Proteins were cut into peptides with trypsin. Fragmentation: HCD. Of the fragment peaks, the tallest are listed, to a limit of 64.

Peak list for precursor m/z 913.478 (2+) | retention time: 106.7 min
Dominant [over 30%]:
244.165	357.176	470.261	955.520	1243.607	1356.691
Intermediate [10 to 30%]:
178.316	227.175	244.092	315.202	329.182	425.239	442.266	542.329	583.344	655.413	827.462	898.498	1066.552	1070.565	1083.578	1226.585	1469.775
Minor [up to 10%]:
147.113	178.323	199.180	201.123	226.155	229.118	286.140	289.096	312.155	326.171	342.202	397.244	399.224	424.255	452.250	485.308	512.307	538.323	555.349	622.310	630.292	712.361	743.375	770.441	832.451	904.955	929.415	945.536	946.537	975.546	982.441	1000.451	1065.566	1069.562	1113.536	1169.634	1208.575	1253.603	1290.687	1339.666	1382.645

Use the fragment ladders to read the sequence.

A neutral mass of 1824.941 Da follows from the precursor at m/z 913.478 with charge 2+.

The y-ion series, read from the C-terminus, with a start of 19.018 (water plus a proton):
y1 147.113: +128.095 = K
y2 244.165: +97.052 = P
y3 315.202: +71.037 = A
y5 485.308: +170.106 = a gap, perhaps A + V, or G + L/I
y6 542.329: +57.021 = G
y7 655.413: +113.084 = L/I
y8 770.441: +115.028 = D
y9 827.462: +57.021 = G
y10 898.498: +71.036 = A
y11 955.520: +57.022 = G
y12 1083.578: +128.058 = Q
y13 1243.607: +160.029 = C(+57.02)
y14 1356.691: +113.084 = L/I
y15 1469.775: +113.084 = L/I
The gap from the last y ion to the whole peptide (MH+) is 356.17, which corresponds to a stretch of undetermined residues

b ladder from the N-terminus, baseline proton = 1.007:
b? 244.092: +243.085 = a gap, perhaps D + Q, or E + N, or G + W
b? 357.176: +113.084 = L/I
b? 470.261: +113.085 = L/I
b? 583.344: +113.083 = L/I
b? 743.375: +160.031 = C(+57.02)

These steps get as far as <243.085>LLLC(cam)QGAGDLG<170.106>APK, leaving the gaps open. L is written for L/I.

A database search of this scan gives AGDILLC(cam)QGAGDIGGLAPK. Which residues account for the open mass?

AGD accounts for the 243.085 gap (calc. 243.086).
GL accounts for the 170.106 gap (calc. 170.106).
Its calculated mass is 1824.940 Da, and the precursor gives 1824.941.

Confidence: secure
Labelled peaks: 1243.607: y13, 955.520: y11, 1356.691: y14, 470.261: b5, 357.176: b4, 244.165: y2, 329.182: a4, 244.092: b3, 1083.578: y12, 827.462: y9, 655.413: y7, 1066.552: y12-17, 442.266: a5, 1469.775: y15, 542.329: y6, 583.344: b6, 315.202: y3, 898.498: y10, 1226.585: y13-17, 227.175: int IL, 555.349: a6, 904.955: precursor-17^2+, 452.250: b5-18, 399.224: int GDIL, 485.308: y5, 743.375: b7, 201.123: int DI-28, 226.155: y2-18, 286.140: int GDI, 289.096: int C(cam)Q, 199.180: int IL-28, 1339.666: y14-17, 770.441: y8, 147.113: y1, 342.202: int DIL, 1065.566: y12-18, 229.118: int DI, 622.310: y13^2+